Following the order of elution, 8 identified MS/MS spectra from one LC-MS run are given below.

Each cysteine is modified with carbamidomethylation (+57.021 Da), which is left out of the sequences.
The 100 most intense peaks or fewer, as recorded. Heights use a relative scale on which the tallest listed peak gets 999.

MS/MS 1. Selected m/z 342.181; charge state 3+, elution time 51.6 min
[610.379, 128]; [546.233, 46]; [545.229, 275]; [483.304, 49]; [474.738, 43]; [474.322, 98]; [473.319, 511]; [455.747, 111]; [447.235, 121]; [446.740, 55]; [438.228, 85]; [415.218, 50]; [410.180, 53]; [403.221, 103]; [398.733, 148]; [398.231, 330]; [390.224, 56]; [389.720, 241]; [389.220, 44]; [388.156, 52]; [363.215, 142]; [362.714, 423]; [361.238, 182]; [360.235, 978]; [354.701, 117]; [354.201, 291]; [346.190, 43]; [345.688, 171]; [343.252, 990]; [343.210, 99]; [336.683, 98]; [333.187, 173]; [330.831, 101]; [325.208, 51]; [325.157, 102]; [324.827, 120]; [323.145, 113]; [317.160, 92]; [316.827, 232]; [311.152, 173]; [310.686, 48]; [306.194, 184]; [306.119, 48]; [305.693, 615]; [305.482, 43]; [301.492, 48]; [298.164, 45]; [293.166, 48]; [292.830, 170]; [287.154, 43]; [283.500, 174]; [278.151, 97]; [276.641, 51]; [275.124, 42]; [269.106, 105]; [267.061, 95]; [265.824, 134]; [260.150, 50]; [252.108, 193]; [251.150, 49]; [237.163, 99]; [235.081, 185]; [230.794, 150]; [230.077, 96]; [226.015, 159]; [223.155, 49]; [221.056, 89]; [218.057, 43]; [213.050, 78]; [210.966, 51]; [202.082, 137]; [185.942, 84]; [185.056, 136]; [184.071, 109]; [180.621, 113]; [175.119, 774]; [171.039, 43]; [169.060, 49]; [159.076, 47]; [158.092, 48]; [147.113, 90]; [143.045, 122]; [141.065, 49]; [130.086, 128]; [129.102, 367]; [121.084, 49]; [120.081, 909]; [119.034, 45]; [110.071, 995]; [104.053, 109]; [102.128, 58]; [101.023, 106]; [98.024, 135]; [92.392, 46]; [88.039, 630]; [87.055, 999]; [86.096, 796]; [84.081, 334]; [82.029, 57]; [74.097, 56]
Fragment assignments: [(175.119, "y1"), (360.235, "y3"), (180.621, "y3++"), (473.319, "y4"), (237.163, "y4++"), (610.379, "y5"), (305.693, "y5++"), (362.714, "y6++"), (398.231, "y7++"), (265.824, "y7+++"), (455.747, "y8++"), (230.077, "b2"), (158.092, "y1-NH3"), (354.201, "y6-NH3++"), (389.720, "y7-NH3++"), (446.740, "y8-H2O++"), (447.235, "y8-NH3++"), (213.050, "b2-NH3"), (87.055, "a1"), (202.082, "a2"), (223.155, "int. HI-CO"), (251.150, "int. HI"), (252.108, "int. NH"), (323.145, "int. ANH"), (84.081, "imm K-NH3"), (86.096, "imm L/I"), (88.039, "imm D"), (110.071, "imm H"), (306.194, "y5++ iso1"), (354.701, "y6-NH3++ iso1"), (361.238, "y3 iso1"), (363.215, "y6++ iso1"), (390.224, "y7-NH3++ iso1"), (398.733, "y7++ iso1"), (474.322, "y4 iso1")]
Sequence: NDANHIGKR
Confidence: 0.99
Alternative assignments: nothing close

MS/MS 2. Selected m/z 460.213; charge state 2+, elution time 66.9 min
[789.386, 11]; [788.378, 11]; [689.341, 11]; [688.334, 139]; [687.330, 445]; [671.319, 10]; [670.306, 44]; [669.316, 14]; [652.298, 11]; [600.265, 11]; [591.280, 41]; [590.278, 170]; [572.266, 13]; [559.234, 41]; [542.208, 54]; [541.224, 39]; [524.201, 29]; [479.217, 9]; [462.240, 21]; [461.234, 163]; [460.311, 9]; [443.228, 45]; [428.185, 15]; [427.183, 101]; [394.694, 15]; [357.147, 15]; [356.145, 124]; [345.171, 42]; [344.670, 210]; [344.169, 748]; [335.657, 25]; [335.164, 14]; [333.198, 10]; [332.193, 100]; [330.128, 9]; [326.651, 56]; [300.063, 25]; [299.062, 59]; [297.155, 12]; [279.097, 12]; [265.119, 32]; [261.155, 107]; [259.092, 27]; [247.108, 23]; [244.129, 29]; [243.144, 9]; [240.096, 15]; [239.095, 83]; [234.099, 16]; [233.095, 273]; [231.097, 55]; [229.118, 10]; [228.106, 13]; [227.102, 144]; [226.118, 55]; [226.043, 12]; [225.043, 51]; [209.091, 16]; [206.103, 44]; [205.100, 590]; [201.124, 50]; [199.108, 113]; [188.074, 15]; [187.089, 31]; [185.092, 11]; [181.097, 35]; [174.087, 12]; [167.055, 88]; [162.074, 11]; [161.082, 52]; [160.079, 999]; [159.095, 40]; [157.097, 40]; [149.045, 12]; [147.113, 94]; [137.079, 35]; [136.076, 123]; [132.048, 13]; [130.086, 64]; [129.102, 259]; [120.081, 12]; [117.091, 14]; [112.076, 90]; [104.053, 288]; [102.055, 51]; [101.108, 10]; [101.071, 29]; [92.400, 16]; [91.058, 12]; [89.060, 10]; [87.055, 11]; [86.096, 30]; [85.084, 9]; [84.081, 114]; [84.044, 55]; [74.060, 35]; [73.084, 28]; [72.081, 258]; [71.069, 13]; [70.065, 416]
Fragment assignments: [(147.113, "y1"), (261.155, "y2"), (332.193, "y3"), (590.278, "y5"), (687.330, "y6"), (344.169, "y6++"), (788.378, "y7"), (394.694, "y7++"), (233.095, "b2"), (129.102, "y1-H2O"), (130.086, "y1-NH3"), (243.144, "y2-H2O"), (244.129, "y2-NH3"), (443.228, "y4-H2O"), (572.266, "y5-H2O"), (669.316, "y6-H2O"), (670.306, "y6-NH3"), (335.164, "y6-H2O++"), (335.657, "y6-NH3++"), (205.100, "a2"), (181.097, "int. TP-H2O"), (199.108, "int. TP"), (209.091, "int. PE-H2O"), (227.102, "int. PE"), (231.097, "int. EE-CO"), (259.092, "int. EE"), (330.128, "int. EEA"), (356.145, "int. PEE"), (427.183, "int. PEEA"), (541.224, "int. PEEAN"), (70.065, "imm P"), (74.060, "imm T"), (84.044, "imm E-H2O"), (84.081, "imm K-NH3"), (87.055, "imm N"), (101.108, "imm K"), (102.055, "imm E"), (104.053, "imm M"), (71.069, "imm P iso1"), (85.084, "imm K-NH3 iso1"), (206.103, "a2 iso1"), (228.106, "int. PE iso1"), (234.099, "b2 iso1"), (333.198, "y3 iso1"), (344.670, "y6++ iso1"), (345.171, "y6++ iso2"), (357.147, "int. PEE iso1"), (428.185, "int. PEEA iso1"), (591.280, "y5 iso1"), (688.334, "y6 iso1"), (689.341, "y6 iso2"), (789.386, "y7 iso1")]
Sequence: MTPEEANK
Confidence: 0.99
Alternative assignments: nothing close

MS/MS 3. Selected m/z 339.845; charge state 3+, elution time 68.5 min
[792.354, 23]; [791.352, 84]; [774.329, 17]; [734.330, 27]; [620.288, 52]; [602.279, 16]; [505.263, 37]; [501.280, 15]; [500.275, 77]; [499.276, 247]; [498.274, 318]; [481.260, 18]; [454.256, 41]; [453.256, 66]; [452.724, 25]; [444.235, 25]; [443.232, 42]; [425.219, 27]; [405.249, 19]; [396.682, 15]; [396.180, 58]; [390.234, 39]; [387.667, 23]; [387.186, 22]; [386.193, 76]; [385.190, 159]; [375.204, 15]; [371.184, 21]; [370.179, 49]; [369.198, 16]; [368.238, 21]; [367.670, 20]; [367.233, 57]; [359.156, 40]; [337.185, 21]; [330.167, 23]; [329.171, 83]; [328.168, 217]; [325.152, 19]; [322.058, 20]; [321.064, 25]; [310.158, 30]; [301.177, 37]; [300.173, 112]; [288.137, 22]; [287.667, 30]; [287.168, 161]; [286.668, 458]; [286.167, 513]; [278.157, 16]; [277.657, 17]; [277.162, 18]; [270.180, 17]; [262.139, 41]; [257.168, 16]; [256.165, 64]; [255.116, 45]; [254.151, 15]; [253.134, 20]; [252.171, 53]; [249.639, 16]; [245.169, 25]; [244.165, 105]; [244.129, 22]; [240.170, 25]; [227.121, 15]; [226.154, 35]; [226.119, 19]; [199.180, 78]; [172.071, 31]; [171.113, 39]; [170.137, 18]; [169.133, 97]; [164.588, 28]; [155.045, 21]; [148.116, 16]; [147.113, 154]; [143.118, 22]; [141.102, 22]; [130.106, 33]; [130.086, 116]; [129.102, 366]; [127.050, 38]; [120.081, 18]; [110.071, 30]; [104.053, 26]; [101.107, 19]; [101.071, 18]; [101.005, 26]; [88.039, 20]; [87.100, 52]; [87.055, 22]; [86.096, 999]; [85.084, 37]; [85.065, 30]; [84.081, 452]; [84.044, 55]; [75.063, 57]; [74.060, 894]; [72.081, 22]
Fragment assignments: [(147.113, "y1"), (74.060, "y1++"), (262.139, "y2"), (390.234, "y3"), (505.263, "y4"), (253.134, "y4++"), (620.288, "y5"), (734.330, "y6"), (367.670, "y6++"), (791.352, "y7"), (396.180, "y7++"), (452.724, "y8++"), (129.102, "y1-H2O"), (130.086, "y1-NH3"), (244.129, "y2-H2O"), (602.279, "y5-H2O"), (359.156, "y6-NH3++"), (774.329, "y7-NH3"), (387.667, "y7-NH3++"), (199.180, "a2"), (143.118, "int. LG-CO"), (171.113, "int. LG"), (172.071, "int. GN"), (84.081, "imm K-NH3"), (86.096, "imm L/I"), (87.055, "imm N"), (88.039, "imm D"), (101.107, "imm K"), (85.084, "imm K-NH3 iso1"), (87.100, "imm L/I iso1"), (130.106, "y1-H2O iso1"), (148.116, "y1 iso1"), (396.682, "y7++ iso1"), (792.354, "y7 iso1")]
Sequence: ILGNDDKDK
Confidence: 0.99
Alternative assignments: nothing close

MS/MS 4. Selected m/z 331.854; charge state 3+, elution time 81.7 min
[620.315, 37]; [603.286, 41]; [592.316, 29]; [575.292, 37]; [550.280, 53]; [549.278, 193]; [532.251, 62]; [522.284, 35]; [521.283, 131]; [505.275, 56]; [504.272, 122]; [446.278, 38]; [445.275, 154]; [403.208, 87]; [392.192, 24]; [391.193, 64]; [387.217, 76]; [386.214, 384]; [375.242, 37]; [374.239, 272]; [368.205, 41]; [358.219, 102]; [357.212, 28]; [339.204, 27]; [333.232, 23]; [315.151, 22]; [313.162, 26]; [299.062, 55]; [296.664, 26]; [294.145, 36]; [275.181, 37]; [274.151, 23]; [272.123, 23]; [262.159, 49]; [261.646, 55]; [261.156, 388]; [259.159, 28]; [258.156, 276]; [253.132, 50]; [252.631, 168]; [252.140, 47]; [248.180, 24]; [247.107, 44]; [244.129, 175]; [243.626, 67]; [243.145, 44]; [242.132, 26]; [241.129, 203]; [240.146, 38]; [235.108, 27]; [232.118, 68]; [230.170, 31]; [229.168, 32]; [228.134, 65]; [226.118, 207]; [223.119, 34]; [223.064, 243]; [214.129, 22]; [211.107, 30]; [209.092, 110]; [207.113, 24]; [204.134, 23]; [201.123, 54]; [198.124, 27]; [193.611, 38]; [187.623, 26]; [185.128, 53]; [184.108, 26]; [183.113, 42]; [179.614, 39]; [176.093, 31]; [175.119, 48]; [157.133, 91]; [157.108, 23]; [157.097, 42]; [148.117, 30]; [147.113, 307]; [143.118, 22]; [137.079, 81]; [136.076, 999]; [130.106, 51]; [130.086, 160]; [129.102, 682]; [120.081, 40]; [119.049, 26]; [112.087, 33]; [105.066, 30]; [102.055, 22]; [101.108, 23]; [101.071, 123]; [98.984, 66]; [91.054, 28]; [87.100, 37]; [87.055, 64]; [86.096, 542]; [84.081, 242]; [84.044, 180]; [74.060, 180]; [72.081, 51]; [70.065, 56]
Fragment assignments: [(147.113, "y1"), (74.060, "y1++"), (261.156, "y2"), (374.239, "y3"), (187.623, "y3++"), (445.275, "y4"), (258.156, "b2"), (386.214, "b3"), (193.611, "b3++"), (549.278, "b4"), (620.315, "b5"), (129.102, "y1-H2O"), (130.086, "y1-NH3"), (243.145, "y2-H2O"), (244.129, "y2-NH3"), (357.212, "y3-NH3"), (240.146, "b2-H2O"), (241.129, "b2-NH3"), (368.205, "b3-H2O"), (532.251, "b4-NH3"), (603.286, "b5-NH3"), (358.219, "a3"), (521.283, "a4"), (592.316, "a5"), (157.133, "int. AL-CO"), (185.128, "int. AL"), (207.113, "int. YA-CO"), (228.134, "int. LN"), (235.108, "int. YA"), (84.044, "imm Q-NH3"), (84.081, "imm K-NH3"), (86.096, "imm L/I"), (87.055, "imm N"), (101.071, "imm Q"), (101.108, "imm K"), (112.087, "imm R-NH3"), (136.076, "imm Y"), (87.100, "imm L/I iso1"), (130.106, "y1-H2O iso1"), (137.079, "imm Y iso1"), (148.117, "y1 iso1"), (242.132, "b2-NH3 iso1"), (259.159, "b2 iso1"), (262.159, "y2 iso1"), (375.242, "y3 iso1"), (387.217, "b3 iso1"), (446.278, "y4 iso1"), (522.284, "a4 iso1"), (550.280, "b4 iso1")]
Sequence: TRQYALNK
Confidence: 0.99
Alternative assignments: nothing close

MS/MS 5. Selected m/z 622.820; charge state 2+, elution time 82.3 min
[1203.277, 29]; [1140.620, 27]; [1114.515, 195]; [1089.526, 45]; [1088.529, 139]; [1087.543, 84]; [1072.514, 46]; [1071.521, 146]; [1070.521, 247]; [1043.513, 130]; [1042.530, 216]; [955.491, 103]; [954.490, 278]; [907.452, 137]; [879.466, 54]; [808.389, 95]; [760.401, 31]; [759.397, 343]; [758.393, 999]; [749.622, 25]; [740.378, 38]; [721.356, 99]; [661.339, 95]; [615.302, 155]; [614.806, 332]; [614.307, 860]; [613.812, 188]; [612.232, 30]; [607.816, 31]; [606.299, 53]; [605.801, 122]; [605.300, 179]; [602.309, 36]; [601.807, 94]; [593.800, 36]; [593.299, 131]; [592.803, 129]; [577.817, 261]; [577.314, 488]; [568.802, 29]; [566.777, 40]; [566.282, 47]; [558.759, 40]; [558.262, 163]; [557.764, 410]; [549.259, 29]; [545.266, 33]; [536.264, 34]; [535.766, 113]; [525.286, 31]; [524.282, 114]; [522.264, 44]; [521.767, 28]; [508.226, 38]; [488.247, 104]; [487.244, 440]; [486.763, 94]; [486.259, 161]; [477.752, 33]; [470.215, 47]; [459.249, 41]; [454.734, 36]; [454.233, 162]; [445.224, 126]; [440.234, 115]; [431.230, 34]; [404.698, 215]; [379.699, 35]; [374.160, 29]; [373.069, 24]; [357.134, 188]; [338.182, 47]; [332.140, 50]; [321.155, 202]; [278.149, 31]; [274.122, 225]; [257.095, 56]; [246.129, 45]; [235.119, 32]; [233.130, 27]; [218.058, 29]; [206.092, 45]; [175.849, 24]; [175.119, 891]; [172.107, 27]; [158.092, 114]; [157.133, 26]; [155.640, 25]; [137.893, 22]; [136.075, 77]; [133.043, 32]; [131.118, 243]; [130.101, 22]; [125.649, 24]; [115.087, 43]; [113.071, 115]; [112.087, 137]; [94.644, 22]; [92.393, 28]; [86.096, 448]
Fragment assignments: [(175.119, "y1"), (338.182, "y2"), (524.282, "y4"), (661.339, "y5"), (758.393, "y6"), (379.699, "y6++"), (486.259, "y8++"), (566.282, "y9++"), (274.122, "b2"), (487.244, "b4"), (721.356, "b6"), (808.389, "b7"), (404.698, "b7++"), (907.452, "b8"), (454.233, "b8++"), (1070.521, "b9"), (535.766, "b9++"), (158.092, "y1-NH3"), (321.155, "y2-NH3"), (740.378, "y6-H2O"), (954.490, "y8-NH3"), (477.752, "y8-NH3++"), (1114.515, "y9-NH3"), (557.764, "y9-NH3++"), (470.215, "b4-NH3"), (445.224, "b8-H2O++"), (246.129, "a2"), (459.249, "a4"), (879.466, "a8"), (1042.530, "a9"), (613.812, "precursor-H2O++"), (614.307, "precursor-NH3++"), (218.058, "int. CG"), (235.119, "int. PH"), (374.160, "int. CGR"), (86.096, "imm L/I"), (112.087, "imm R-NH3"), (133.043, "imm C(cam)"), (136.075, "imm Y"), (454.734, "b8++ iso1"), (486.763, "y8++ iso1"), (488.247, "b4 iso1"), (525.286, "y4 iso1"), (536.264, "b9++ iso1"), (558.262, "y9-NH3++ iso1"), (558.759, "y9-NH3++ iso2"), (614.806, "precursor-NH3++ iso1"), (759.397, "y6 iso1"), (760.401, "y6 iso2"), (955.491, "y8-NH3 iso1"), (1071.521, "b9 iso1")]
Sequence: ICGRPHSVYR
Confidence: 0.99
Alternative assignments: nothing close

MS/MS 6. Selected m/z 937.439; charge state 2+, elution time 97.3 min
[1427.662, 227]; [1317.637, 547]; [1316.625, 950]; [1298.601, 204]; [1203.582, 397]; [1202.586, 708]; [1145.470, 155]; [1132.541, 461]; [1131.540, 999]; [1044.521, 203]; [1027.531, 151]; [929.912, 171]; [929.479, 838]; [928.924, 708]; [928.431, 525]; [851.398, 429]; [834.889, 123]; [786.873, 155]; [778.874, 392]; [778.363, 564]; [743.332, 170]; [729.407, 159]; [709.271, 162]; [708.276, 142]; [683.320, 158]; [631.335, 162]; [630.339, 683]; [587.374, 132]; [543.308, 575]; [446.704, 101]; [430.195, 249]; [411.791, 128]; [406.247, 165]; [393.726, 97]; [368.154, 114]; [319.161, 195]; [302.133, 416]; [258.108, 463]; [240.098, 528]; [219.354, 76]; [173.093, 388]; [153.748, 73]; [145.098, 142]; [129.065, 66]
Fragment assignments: [(406.247, "y3"), (543.308, "y4"), (630.339, "y5"), (729.407, "y6"), (929.479, "y8"), (1044.521, "y9"), (1131.540, "y10"), (1202.586, "y11"), (1316.625, "y12"), (786.873, "y14++"), (851.398, "y15++"), (173.093, "b2"), (302.133, "b3"), (430.195, "b4"), (743.332, "b7"), (1145.470, "b11"), (1298.601, "y12-H2O"), (1427.662, "y13-NH3"), (778.363, "y14-NH3++"), (145.098, "a2"), (928.431, "precursor-H2O++"), (928.924, "precursor-NH3++"), (240.098, "int. EQ-H2O"), (258.108, "int. EQ"), (1132.541, "y10 iso1"), (1203.582, "y11 iso1"), (1317.637, "y12 iso1")]
Sequence: TAEQQNASDAEVSHMKK
Confidence: 0.99
Alternative assignments: nothing close

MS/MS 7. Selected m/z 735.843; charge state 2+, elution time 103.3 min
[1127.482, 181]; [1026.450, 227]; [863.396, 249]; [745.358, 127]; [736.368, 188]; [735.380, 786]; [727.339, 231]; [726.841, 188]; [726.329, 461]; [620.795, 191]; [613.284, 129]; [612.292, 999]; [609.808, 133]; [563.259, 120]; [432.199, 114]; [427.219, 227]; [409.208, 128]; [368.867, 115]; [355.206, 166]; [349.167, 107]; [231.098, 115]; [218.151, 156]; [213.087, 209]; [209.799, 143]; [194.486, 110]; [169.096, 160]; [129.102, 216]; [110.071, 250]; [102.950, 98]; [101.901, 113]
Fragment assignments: [(218.151, "y2"), (355.206, "y3"), (612.292, "y5"), (726.329, "y6"), (863.396, "y7"), (432.199, "y7++"), (1026.450, "y8"), (1127.482, "y9"), (620.795, "y10++"), (231.098, "b2"), (745.358, "b6"), (129.102, "y1-H2O"), (213.087, "b2-H2O"), (427.219, "b4-H2O"), (726.841, "precursor-H2O++"), (110.071, "imm H"), (727.339, "precursor-H2O++ iso1")]
Sequence: ETITYHNPCHAK
Confidence: 0.99
Alternative assignments: nothing close

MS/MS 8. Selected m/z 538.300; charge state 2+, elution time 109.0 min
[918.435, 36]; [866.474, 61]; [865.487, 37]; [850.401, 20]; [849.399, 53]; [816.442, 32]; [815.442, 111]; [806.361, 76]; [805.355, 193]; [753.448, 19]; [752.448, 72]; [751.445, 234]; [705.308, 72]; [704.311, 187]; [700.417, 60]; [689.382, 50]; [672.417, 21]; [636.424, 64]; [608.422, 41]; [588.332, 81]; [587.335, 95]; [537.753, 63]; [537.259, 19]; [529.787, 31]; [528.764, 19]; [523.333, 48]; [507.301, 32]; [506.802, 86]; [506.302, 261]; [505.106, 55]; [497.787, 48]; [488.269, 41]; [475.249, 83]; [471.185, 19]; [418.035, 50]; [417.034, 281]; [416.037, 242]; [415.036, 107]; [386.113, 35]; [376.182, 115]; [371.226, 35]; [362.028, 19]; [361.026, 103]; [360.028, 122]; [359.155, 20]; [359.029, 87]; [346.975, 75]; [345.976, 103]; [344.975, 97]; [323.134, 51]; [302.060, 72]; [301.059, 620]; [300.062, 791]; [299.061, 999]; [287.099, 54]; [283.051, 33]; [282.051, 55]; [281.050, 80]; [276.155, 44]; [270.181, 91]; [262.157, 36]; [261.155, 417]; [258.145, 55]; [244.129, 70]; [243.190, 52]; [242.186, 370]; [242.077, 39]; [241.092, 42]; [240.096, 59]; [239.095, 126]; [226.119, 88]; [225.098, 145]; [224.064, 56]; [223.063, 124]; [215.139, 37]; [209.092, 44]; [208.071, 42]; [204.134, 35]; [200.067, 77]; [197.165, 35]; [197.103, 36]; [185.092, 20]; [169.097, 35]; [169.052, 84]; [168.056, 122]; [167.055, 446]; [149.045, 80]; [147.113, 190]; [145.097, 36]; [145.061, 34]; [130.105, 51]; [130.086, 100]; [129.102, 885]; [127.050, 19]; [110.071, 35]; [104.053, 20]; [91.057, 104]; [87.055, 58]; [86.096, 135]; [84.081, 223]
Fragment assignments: [(147.113, "y1"), (261.155, "y2"), (376.182, "y3"), (488.269, "b4"), (587.335, "b5"), (700.417, "b6"), (815.442, "b7"), (129.102, "y1-H2O"), (130.086, "y1-NH3"), (244.129, "y2-NH3"), (359.155, "y3-NH3"), (523.333, "b5-CH4SO"), (751.445, "b7-CH4SO"), (865.487, "b8-CH4SO"), (506.302, "precursor-CH4SO++"), (529.787, "precursor-NH3++"), (84.081, "imm K-NH3"), (86.096, "imm L/I"), (87.055, "imm N"), (104.053, "imm M"), (130.105, "y1-H2O iso1"), (262.157, "y2 iso1"), (506.802, "precursor-CH4SO++ iso1"), (507.301, "precursor-CH4SO++ iso2"), (752.448, "b7-CH4SO iso1"), (753.448, "b7-CH4SO iso2"), (816.442, "b7 iso1")]
Sequence: RM[Oxidation]AIVLDNK
Confidence: 0.90
Alternative assignments: nothing close

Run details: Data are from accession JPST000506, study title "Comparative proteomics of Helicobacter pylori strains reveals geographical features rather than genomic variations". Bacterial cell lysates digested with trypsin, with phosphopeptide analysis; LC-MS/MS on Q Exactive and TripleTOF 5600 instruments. Conditions of this sample: organism: Helicobacter pylori. The protein sample was treated with trypsin for digestion.